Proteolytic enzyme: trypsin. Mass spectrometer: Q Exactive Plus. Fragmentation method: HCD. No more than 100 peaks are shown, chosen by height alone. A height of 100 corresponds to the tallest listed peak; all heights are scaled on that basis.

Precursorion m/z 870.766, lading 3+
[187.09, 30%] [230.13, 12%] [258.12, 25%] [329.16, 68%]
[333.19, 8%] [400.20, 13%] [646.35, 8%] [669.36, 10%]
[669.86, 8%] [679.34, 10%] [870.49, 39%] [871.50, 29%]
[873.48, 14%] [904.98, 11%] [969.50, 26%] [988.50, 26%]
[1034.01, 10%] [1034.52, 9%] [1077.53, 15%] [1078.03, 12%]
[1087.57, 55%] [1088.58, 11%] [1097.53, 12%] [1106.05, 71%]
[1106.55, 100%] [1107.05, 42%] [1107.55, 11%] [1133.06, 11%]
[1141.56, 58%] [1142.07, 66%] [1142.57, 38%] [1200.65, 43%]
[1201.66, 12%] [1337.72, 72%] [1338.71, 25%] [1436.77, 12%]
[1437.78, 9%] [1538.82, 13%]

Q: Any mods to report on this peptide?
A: The answer is no.

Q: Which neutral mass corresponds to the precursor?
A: Mass (neutral) 2609.276 Da, computed as (m/z − 1.00728) × 3.

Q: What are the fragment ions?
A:
333.19	y3 +ASR
646.35	y6 +AEL
873.48	y8 +VQ
988.50	y9 +D
1087.57	y10 +V
1200.65	y11 +L
1337.72	y12 +H
669.36	y12^2
1436.77	y13 +V
904.98	y17^2
969.50	y18^2 +E
1034.01	y19^2 +E
1077.53	y20^2 +S
1106.05	y21^2 +G
1141.56	y22^2 +A
329.16	b3 +AAW
400.20	b4 +A
1097.53	y21-NH3^2
1133.06	y22-NH3^2
230.13	internal AW-CO
258.12	internal AW
1034.52	y19^2+i
1078.03	y20^2+i
1088.58	y10+i
1106.55	y21^2+i
1107.05	y21^2+2i
1107.55	y21^2+3i
1142.07	y22^2+i
1142.57	y22^2+2i
1201.66	y11+i
1338.71	y12+i
1437.78	y13+i

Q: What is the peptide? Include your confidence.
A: AAWAGSEEAEATVHLVDVQAELASR
Certainty: 98%

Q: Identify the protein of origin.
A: GTPase Era (era, B8H630), residues 82 to 106.

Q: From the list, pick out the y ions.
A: y3, y6, y8, y9, y10, y11, y12, y13, y17, y18, y19, y20, y21 and y22.